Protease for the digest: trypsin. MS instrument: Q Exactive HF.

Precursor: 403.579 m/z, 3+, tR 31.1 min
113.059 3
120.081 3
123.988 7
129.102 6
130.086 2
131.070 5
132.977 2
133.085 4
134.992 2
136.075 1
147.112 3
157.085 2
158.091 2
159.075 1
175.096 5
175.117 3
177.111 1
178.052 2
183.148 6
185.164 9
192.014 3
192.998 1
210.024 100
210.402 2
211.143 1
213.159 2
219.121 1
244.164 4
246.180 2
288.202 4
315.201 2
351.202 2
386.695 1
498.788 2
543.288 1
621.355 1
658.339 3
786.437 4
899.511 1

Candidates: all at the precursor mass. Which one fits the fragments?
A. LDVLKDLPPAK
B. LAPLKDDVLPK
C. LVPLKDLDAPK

Candidate C: LVPLKDLDAPK.

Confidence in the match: 99%
Ion assignments: 129.102 (y1-H2O), 130.086 (y1-NH3), 147.112 (y1), 185.164 (a2), 213.159 (b2), 244.164 (y2), 315.201 (y3), 498.788 (y9++), 658.339 (y6), 786.437 (y7), 899.511 (y8)